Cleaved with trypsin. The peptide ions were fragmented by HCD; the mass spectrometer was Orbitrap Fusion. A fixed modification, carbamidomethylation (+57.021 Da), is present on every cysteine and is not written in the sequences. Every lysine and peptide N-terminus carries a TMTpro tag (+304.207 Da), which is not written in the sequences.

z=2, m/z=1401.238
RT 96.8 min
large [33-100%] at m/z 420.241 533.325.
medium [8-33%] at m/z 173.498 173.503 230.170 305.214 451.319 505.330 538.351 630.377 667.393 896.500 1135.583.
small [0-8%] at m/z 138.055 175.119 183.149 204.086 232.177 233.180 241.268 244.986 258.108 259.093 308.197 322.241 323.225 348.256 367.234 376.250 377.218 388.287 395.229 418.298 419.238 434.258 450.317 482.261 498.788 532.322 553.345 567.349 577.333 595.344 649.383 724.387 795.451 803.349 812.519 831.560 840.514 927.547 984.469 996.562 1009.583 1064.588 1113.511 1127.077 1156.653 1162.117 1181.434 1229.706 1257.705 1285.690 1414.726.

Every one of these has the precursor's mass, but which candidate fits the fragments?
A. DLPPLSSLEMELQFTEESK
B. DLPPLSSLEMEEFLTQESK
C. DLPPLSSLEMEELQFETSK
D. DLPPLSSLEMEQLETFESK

The answer is B, DLPPLSSLEMEEFLTQESK.

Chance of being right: 0.99
Explained peaks:
258.108: internal QE
259.093: internal EE
305.214: tag ion
308.197: internal LPP
395.229: internal PPLS
420.241: b1
451.319: y1
482.261: internal PPLSS
505.330: a2
533.325: b2
538.351: y2
595.344: internal PPLSSL
630.377: b3
649.383: y3-H2O
667.393: y3
795.451: y4
812.519: a5
840.514: b5
896.500: y5
927.547: b6
996.562: b7-H2O
1009.583: y6
1156.653: y7
1285.690: y8
1414.726: y9